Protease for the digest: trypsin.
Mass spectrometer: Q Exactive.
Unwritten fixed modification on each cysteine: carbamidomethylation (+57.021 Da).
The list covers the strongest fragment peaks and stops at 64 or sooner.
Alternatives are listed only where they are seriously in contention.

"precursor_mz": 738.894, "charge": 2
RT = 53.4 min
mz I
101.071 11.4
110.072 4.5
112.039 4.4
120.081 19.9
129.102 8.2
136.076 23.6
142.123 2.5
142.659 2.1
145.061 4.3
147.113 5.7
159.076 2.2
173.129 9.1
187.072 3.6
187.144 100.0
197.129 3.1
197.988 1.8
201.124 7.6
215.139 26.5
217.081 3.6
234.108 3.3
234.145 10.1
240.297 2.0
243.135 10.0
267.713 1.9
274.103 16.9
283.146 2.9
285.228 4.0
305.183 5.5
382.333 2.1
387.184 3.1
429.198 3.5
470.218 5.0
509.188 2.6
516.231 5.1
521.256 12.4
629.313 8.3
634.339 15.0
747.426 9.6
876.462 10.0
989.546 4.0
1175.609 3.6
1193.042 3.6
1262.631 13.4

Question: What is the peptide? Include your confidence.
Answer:
1) TLSGEIEILSEASK - secure, 99%

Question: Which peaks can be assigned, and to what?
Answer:
129.10 → y1-H2O
145.06 → SG internal
147.11 → y1
159.08 → AS internal
173.13 → LS-CO internal
187.07 → GE internal
187.14 → a2
197.13 → b2-H2O
201.12 → LS internal
215.14 → b2
217.08 → SE internal
234.15 → y2
243.14 → EI internal
274.10 → SGE internal
305.18 → y3
387.18 → LSGE internal
429.20 → GEIE internal
470.22 → b5-H2O
521.26 → y5
634.34 → y6
747.43 → y7
876.46 → y8
989.55 → y9
1175.61 → y11
1262.63 → y12

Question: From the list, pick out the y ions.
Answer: y1, y2, y3, y5, y6, y7, y8, y9, y11 and y12.

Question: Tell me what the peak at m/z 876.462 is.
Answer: You are looking at y8 at m/z 876.462, which corresponds to the last 8 residues (EILSEASK), charge 1+.